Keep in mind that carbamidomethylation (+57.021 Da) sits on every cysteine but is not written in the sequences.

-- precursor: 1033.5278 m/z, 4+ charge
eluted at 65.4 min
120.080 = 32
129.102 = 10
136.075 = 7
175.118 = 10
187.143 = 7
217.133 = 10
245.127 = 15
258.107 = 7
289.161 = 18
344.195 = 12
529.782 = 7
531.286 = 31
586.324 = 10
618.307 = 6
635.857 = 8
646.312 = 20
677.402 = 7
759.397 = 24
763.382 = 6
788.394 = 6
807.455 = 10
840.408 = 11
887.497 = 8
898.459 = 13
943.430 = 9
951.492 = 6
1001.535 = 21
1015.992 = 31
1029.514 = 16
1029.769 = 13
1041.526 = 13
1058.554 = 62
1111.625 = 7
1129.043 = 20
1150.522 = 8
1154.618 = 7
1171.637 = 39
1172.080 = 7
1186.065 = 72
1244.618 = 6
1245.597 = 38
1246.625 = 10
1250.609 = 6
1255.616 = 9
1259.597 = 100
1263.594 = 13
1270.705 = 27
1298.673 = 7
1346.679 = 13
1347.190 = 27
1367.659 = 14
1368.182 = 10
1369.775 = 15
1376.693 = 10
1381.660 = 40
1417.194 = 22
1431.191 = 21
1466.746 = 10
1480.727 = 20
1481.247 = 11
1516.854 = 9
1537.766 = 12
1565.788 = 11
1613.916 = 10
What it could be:
1) TLDSWRDEFLIQASPRDPENFPFVVLGNKIDLENR: confident, 99%
Elemental formula: C186H284N50O57
Theoretical neutral mass: 4130.0861 Da
Precursor error: -1.0 ppm
Intensity explained: 73%
Bond coverage: 20 of 34
Organism: Homo sapiens
Observed mass: 4130.082 Da
Assignments:
120.080 = 32 imm F
129.102 = 10 none
136.075 = 7 none
175.118 = 10 y1
187.143 = 7 a2
217.133 = 10 int. FP-CO
245.127 = 15 int. FP
258.107 = 7 none
289.161 = 18 y2
344.195 = 12 int. PFV
529.782 = 7 y9(2+)
531.286 = 31 y4
586.324 = 10 y10(2+)
618.307 = 6 none
635.857 = 8 y11(2+)
646.312 = 20 y5
677.402 = 7 none
759.397 = 24 y6
763.382 = 6 none
788.394 = 6 b13(2+)
807.455 = 10 y14(2+)
840.408 = 11 none
887.497 = 8 y7
898.459 = 13 none
943.430 = 9 none
951.492 = 6 none
1001.535 = 21 y8
1015.992 = 31 b17(2+)
1029.514 = 16 none
1029.769 = 13 none
1041.526 = 13 y9-NH3
1058.554 = 62 y9
1111.625 = 7 none
1129.043 = 20 b19(2+)
1150.522 = 8 b9
1154.618 = 7 y10-NH3
1171.637 = 39 y10
1172.080 = 7 none
1186.065 = 72 b20(2+)
1244.618 = 6 none
1245.597 = 38 b10-H2O
1246.625 = 10 none
1250.609 = 6 none
1255.616 = 9 none
1259.597 = 100 b21(2+)
1263.594 = 13 b10
1270.705 = 27 y11
1298.673 = 7 none
1346.679 = 13 none
1347.190 = 27 none
1367.659 = 14 none
1368.182 = 10 none
1369.775 = 15 y12
1376.693 = 10 b11
1381.660 = 40 b23(2+)
1417.194 = 22 none
1431.191 = 21 b24(2+)
1466.746 = 10 none
1480.727 = 20 b25(2+)
1481.247 = 11 none
1516.854 = 9 y13
1537.766 = 12 none
1565.788 = 11 b27(2+)
1613.916 = 10 none

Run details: Species: Homo sapiens. Conditions of this sample: clinical group: histologically normal; time: fetal; material: heart; extract: basic reversed-phase peptide fractionation; method: basic reversed-phase fractionation, LTQ Orbitrap Elite; fraction: 17. Cleavage enzyme: trypsin. Spectra were acquired by HCD fragmentation.